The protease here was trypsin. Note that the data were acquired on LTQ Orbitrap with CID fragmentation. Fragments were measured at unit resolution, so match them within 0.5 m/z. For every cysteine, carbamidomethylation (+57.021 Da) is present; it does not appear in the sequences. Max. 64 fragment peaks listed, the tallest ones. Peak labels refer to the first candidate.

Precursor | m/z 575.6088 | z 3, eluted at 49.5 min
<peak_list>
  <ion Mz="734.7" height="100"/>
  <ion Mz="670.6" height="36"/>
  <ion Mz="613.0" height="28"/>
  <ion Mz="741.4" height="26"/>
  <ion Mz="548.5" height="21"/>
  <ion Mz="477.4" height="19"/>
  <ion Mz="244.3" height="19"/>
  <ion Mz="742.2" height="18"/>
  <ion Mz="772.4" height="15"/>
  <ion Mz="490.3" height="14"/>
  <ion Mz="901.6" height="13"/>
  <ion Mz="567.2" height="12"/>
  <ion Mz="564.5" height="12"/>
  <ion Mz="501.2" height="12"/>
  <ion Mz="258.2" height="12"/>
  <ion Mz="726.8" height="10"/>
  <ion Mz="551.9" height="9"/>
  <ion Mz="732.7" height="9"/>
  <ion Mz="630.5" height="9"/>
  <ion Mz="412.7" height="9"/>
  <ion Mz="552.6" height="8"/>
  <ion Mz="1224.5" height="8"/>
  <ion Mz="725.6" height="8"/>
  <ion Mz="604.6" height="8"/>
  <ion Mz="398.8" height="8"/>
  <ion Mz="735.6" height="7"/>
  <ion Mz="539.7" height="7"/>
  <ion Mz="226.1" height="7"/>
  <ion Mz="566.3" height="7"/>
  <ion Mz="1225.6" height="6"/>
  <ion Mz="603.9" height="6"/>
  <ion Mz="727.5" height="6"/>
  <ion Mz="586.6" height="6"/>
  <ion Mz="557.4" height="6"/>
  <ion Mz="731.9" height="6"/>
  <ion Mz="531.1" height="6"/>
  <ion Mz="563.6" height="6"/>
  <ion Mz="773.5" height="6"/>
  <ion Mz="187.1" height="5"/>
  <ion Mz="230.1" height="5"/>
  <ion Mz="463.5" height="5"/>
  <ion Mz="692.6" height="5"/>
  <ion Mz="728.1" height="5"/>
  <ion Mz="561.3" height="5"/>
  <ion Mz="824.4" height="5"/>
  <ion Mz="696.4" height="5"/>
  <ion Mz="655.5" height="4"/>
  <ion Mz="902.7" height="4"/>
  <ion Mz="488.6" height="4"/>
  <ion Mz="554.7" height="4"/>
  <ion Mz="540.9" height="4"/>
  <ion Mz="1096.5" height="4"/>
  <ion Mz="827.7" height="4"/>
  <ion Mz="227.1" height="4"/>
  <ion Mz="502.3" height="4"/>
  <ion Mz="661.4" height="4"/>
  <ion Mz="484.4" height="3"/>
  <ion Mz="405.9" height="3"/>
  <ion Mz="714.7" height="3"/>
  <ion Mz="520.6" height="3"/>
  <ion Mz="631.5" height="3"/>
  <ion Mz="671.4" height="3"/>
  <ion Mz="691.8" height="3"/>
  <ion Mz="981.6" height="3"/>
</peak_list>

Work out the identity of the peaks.
- 244.3: y_2+
- 772.4: y_7+
- 901.6: y_8+
- 548.5: y_10++
- 1224.5: y_11+
- 613.0: y_11++
- 670.6: y_12++
- 734.7: y_13++
- 490.3: y_13+++
- 827.7: y_14++
- 258.2: b_2+
- 501.2: b_4+
- 630.5: b_5+
- 824.4: b_7+
- 412.7: b_7++
- 477.4: b_8++
- 691.8: b_12++
- 741.4: b_13++
- 725.6: y_13-H2O++
- 230.1: a_2+
- 502.3: b_4+ isotope
- 631.5: b_5+ isotope
- 773.5: y_7+ isotope
- 902.7: y_8+ isotope
- 1225.6: y_11+ isotope

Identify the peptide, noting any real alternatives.
AWKDEGHEGEWGVPK, secure

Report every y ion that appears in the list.
y2, y7, y8, y10, y11, y12, y13 and y14.

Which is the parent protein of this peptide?
Sugar ABC transporter substrate-binding protein (DLJ82_5088, A0A2Z4YNK9, Rhizobium leguminosarum), residues 226 to 240 (other genes whose proteins hold it: 2).

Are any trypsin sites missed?
After K3; 1 in total.